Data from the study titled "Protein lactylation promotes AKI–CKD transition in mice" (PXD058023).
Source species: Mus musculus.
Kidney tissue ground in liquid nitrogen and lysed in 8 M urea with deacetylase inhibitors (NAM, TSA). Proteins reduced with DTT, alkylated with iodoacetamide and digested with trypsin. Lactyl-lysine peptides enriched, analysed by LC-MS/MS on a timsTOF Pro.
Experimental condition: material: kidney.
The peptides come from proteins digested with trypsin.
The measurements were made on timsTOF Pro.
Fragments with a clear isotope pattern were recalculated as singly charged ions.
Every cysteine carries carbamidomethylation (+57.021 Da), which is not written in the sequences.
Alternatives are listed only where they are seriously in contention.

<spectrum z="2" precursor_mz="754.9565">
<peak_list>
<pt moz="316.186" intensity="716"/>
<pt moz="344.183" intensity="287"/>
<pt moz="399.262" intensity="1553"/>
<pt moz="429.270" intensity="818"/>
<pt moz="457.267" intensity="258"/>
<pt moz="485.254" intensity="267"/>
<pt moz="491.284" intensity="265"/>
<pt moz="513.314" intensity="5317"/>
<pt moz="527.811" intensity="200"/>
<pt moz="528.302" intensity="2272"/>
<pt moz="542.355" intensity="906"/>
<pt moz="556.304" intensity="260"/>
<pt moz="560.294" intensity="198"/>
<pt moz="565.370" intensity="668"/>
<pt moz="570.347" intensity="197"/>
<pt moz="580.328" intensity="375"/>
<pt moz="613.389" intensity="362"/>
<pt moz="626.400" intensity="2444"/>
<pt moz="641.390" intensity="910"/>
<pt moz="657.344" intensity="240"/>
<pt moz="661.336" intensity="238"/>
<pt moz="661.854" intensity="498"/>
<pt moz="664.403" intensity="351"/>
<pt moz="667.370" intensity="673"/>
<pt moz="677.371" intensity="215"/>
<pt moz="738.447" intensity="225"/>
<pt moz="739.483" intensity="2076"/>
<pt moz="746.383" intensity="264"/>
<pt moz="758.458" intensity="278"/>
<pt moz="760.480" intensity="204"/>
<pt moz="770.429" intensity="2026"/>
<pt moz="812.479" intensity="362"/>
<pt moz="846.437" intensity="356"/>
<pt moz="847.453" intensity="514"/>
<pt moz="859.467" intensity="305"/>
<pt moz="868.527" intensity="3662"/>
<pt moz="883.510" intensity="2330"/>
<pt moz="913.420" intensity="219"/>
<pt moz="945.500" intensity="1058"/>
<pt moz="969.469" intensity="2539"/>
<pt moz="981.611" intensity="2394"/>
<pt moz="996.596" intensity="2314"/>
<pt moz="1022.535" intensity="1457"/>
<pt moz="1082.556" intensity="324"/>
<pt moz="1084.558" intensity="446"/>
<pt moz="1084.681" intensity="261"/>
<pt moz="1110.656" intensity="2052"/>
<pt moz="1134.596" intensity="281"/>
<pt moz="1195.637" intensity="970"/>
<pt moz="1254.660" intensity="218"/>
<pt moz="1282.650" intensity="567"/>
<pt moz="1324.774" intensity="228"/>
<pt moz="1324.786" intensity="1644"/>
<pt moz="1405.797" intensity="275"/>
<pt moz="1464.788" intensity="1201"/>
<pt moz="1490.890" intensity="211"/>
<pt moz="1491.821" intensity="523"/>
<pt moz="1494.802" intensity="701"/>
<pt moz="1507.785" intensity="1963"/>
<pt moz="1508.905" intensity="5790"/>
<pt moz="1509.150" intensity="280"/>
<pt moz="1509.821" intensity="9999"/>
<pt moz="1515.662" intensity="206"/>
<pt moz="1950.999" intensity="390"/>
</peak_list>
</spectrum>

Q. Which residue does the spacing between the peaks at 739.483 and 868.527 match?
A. The gap amounts to 129.044; the matching residue is glutamate (E) at residue mass 129.043.

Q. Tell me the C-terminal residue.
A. It is arginine (R).

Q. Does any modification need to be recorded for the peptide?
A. Yes, as follows: hydroxyisobutyrylation on K3.

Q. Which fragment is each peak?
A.
y4	513.314
y5 +I	626.400
y6 +I	739.483
y7 +E	868.527
y8 +I	981.611
y9 +E	1110.656
y10 +K(+86.04)	1324.786
b3 +IAK(+86.04)	399.262
b4 +E	528.302
b5 +I	641.390
b6 +E	770.429
b7 +I	883.510
b8 +I	996.596
a5	613.389
parent	1508.905
int. K(+86.04)E-CO	316.186
int. K(+86.04)E	344.183
int. K(+86.04)EI	457.267

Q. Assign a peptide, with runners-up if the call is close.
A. IAK(+86.04)EIEIIPLQR
Estimated probability: 90%

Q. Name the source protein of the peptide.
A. Inositol monophosphatase 1 (Impa1, O55023), residues 262 to 273.